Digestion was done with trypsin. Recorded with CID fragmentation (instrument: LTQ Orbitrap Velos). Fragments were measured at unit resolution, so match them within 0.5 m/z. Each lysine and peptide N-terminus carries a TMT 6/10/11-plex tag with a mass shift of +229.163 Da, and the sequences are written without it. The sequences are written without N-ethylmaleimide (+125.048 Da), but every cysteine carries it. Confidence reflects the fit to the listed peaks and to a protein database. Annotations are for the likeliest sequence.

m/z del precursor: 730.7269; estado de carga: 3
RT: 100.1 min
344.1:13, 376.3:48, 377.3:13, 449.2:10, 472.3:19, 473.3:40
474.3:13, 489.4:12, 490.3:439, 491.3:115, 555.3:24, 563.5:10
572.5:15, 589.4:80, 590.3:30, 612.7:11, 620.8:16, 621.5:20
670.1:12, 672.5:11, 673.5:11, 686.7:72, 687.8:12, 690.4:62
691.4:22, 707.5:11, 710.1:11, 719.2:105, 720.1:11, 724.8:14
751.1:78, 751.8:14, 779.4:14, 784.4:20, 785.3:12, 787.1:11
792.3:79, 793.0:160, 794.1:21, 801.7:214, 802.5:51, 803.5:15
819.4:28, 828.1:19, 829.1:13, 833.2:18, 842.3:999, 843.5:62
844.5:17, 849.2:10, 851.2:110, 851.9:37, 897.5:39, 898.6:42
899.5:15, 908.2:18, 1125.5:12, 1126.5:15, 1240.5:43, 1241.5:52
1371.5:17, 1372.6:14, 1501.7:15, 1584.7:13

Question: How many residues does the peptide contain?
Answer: Residues: 14.

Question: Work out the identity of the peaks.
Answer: 376.3 y1; 490.3 y2; 589.4 y3; 690.4 y4; 819.4 y5; 555.3 b3; 784.4 b5; 897.5 b6; 1240.5 b8; 751.1 b10 2+; 801.7 b11 2+; 851.2 b12 2+; 473.3 y2-NH3; 792.3 b11-H2O 2+; 842.3 b12-H2O 2+; 377.3 y1 isotope; 474.3 y2-NH3 isotope; 491.3 y2 isotope; 590.3 y3 isotope; 691.4 y4 isotope; 785.3 b5 isotope

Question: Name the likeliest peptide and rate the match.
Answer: ILVDNLCDMETVNK 99%

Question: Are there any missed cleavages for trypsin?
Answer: None.

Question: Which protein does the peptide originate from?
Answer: Protein phosphatase 1 regulatory subunit 12A (Ppp1r12a, Q9DBR7), residues 250 to 263.

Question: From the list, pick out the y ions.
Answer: y1, y2, y3, y4 and y5.

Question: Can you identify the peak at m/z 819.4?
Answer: Peak m/z 819.4 -> y5: the last 5 residues (ETVNK), charge 1+.